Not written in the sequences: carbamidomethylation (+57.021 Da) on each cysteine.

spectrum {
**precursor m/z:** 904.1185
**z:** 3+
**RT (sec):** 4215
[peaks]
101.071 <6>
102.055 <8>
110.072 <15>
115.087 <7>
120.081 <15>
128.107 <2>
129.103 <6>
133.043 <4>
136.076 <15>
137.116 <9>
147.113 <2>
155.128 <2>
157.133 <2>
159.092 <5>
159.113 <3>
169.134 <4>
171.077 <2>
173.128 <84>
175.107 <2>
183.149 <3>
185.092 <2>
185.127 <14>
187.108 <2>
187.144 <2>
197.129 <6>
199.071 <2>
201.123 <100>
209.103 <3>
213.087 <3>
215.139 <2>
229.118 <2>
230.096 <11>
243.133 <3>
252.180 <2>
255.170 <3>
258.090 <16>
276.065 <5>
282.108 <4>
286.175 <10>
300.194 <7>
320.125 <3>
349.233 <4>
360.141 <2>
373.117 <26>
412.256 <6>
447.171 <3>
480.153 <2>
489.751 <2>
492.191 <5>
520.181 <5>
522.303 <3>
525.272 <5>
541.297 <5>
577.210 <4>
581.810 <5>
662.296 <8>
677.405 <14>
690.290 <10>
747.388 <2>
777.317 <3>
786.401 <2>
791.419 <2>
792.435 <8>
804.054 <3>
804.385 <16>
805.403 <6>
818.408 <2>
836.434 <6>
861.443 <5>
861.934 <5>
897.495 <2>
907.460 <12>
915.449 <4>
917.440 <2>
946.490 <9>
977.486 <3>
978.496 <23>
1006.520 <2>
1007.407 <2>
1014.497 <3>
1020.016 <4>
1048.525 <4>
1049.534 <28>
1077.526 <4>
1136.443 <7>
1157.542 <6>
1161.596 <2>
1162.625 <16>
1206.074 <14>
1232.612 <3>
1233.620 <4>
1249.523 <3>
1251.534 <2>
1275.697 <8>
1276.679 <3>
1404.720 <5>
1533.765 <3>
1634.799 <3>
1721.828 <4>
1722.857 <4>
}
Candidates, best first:
* TVVPCDFGLSTEEILAADDK(+8)ELNR(+10) - 0.99
Mods: a heavy SILAC label on K20 and a heavy SILAC label on R24
Elemental formula: C103[13C]12H186N24[15N]6O42S
Monoisotopic mass: 2709.3286 Da
Matched intensity: 70%
Species: Homo sapiens
Stretches of unproven order: T1-V2, G8-L9, S10-T11, L22-N23
Peak identities: y1 +R(+10) at 185.127 | y3 +LN at 412.256 | y4 +E at 541.297 | y5 +K(+8) at 677.405 | y6 +D at 792.435 | y7 +D at 907.460 | y8 +A at 978.496 | y8^2 at 489.751 | y9 +A at 1049.534 | y9^2 at 525.272 | y10 +L at 1162.625 | y10^2 at 581.810 | y11 +I at 1275.697 | y12 +E at 1404.720 | y13 +E at 1533.765 | y15^2 +ST at 861.443 | y17^2 +GL at 946.490 | y18^2 +F at 1020.016 | y19^2 +D at 1077.526 | y20^2 +C at 1157.542 | y21^2 +P at 1206.074 | y21^3 at 804.385 | b2 +TV at 201.123 | b3 +V at 300.194 | a2 at 173.128 | int VP-CO at 169.134 | int VP at 197.129 | int EI-CO at 215.139 | int PC-CO at 230.096 | int EI at 243.133 | int PC at 258.090 | int CD at 276.065 | int DFG at 320.125 | int TEE at 360.141 | int PCD at 373.117 | int STEE at 447.171 | int CDFG at 480.153 | int PCDFG at 577.210 | int PCDFGL at 690.290 | Imm-E at 102.055 | Imm-F at 120.081 | Imm-C(cam) at 133.043

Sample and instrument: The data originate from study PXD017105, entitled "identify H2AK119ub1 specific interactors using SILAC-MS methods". Species: Homo sapiens. Recorded for this sample: strain: HEK293T; material: nuclear extract pull-down; extract: mononucleosome pull-down, in-gel digest; bait: H2AK119ub1 mononucleosome and unmodified H2A mononucleosome mixed. Proteolysis: trypsin. These are HCD spectra acquired on Q Exactive.